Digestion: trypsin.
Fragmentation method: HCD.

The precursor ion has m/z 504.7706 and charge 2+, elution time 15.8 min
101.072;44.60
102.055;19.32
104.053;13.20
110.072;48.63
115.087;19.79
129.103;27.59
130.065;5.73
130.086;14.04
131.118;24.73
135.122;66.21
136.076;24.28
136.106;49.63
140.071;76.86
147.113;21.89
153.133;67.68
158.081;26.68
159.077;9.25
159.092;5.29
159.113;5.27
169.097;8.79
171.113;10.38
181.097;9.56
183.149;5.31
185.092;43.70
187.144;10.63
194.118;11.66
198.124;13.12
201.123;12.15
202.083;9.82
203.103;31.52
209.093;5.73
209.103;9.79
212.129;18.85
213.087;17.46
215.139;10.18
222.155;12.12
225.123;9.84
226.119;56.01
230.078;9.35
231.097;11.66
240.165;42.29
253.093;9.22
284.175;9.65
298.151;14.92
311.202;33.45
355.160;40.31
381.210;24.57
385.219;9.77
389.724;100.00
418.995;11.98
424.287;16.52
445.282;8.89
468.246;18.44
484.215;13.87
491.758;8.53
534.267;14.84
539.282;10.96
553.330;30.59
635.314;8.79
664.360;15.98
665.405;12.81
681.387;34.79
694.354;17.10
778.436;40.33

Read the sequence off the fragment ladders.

For precursor m/z 504.7706 and charge 2+: neutral mass 1007.527 Da.

Take water plus a proton (19.018) as the start and read the y series from the C-terminus:
y1 153.133: +134.115 = K(+6.02)
y2 240.165: +87.032 = S
y3 311.202: +71.037 = A
y4 424.287: +113.085 = L/I
y5 553.330: +129.043 = E
y6 681.387: +128.057 = Q
y7 778.436: +97.049 = P
Taking the last y ion from MH+ leaves 230.10 = a gap consistent with E + T, or M + V

From these steps alone: <gap 230.10>PQELASK(+6). Any L could be I.

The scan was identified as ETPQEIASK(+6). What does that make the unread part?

Gap 230.10 -> ET (230.090)
Peptide mass: 1007.523 Da (calculated).

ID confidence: 99%
Ion assignments: 101.072 -> imm. Q | 102.055 -> a1 | 135.122 -> y1-H2O | 136.106 -> y1-NH3 | 153.133 -> y1 | 203.103 -> a2 | 213.087 -> b2-H2O | 222.155 -> y2-H2O | 231.097 -> b2 | 240.165 -> y2 | 311.202 -> y3 | 355.160 -> int PQE | 381.210 -> y7-NH3^2+ | 389.724 -> y7^2+ | 424.287 -> y4 | 468.246 -> int PQEI | 539.282 -> int PQEIA | 553.330 -> y5 | 664.360 -> y6-NH3 | 681.387 -> y6 | 778.436 -> y7